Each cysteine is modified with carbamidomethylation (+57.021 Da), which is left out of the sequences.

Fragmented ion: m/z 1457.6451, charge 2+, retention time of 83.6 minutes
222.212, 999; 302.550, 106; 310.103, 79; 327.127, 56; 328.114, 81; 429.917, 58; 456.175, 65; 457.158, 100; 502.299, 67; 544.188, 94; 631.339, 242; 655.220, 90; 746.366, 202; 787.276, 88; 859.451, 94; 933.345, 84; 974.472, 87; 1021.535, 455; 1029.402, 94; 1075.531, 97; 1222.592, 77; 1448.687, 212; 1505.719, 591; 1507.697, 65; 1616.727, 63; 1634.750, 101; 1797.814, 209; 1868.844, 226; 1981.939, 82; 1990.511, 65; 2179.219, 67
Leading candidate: QSEESEDQLAYEGPEFTDLDENLQK (confidence 99%)
Modified residues: none | Molecular formula: C123H184N30O52 | Monoisotopic mass: 2913.2676 Da | Share of listed intensity explained: 60% | Backbone bonds with an ion: 13 of 24 | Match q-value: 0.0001 | From protein: Mitochondrial glycoprotein (KK1_012812, A0A151THQ5) | Position in protein: 180-204 | Species: Cajanus cajan | Residues the ladder does not order: Q1-Q8, P14-E15, N22-K25
Annotation: 327.127: b3-H2O; 328.114: b3-NH3; 456.175: b4-H2O; 457.158: b4-NH3; 502.299: y4; 544.188: b5-NH3; 631.339: y5; 746.366: y6; 787.276: b7-H2O; 859.451: y7; 933.345: b8; 974.472: y8; 1029.402: b9-NH3; 1075.531: y9; 1222.592: y10; 1448.687: y12; 1505.719: y13; 1616.727: y14-H2O; 1634.750: y14; 1797.814: y15; 1868.844: y16; 1981.939: y17

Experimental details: This sample is of Cajanus cajan origin. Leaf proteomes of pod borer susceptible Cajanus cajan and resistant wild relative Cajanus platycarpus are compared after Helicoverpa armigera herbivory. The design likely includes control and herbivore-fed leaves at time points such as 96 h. The sample: material: leaf. Proteolysis was carried out with trypsin. The mass spectrometer used for acquisition was Q Exactive HF.